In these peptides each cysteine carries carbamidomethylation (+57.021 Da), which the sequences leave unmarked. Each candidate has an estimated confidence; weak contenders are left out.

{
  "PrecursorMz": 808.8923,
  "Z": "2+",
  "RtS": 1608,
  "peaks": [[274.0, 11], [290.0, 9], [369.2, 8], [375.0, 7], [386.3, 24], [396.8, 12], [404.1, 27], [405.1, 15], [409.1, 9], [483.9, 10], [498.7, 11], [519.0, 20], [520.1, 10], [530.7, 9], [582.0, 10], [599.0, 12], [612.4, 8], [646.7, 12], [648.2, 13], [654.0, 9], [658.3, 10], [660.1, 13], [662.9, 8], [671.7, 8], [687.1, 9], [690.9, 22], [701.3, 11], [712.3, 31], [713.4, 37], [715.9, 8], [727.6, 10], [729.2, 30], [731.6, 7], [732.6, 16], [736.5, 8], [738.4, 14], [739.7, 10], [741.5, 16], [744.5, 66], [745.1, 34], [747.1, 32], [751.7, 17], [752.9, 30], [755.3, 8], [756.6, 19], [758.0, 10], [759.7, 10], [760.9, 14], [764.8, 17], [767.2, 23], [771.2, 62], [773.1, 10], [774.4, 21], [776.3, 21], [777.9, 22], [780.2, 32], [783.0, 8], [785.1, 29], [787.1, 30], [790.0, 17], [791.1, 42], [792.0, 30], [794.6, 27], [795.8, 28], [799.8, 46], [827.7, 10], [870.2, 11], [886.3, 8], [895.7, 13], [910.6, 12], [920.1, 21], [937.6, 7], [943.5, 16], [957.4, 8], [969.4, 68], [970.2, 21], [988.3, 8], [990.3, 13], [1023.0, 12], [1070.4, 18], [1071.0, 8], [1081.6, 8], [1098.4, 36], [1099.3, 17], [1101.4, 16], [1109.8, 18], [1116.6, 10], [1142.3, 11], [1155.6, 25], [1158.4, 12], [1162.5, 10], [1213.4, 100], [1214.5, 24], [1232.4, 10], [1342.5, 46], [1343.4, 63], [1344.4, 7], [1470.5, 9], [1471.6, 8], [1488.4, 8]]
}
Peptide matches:
1. VRELENEVEN[Deamidated]EQK (prob. 99%)
Elemental formula: C66H109N19O28; Calculated monoisotopic mass: 1615.7689 Da; Precursor error: +0.7 ppm; Explained intensity: 27%; Measured neutral mass: 1615.770 Da
Peak labels: [(404.1, "y3"), (519.0, "y4"), (648.2, "y5"), (747.1, "y6"), (990.3, "y8"), (1232.4, "y10"), (969.4, "b8"), (1098.4, "b9"), (1213.4, "b10"), (1342.5, "b11"), (1470.5, "b12"), (729.2, "y6-H2O"), (1101.4, "y9-H2O"), (799.8, "precursor-H2O(2+)"), (970.2, "b8+i"), (1099.3, "b9+i"), (1471.6, "b12+i")]

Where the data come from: Digestion of the proteins employed trypsin. The spectra were recorded with CID fragmentation. The fragment scans are low resolution (about ±0.5 m/z).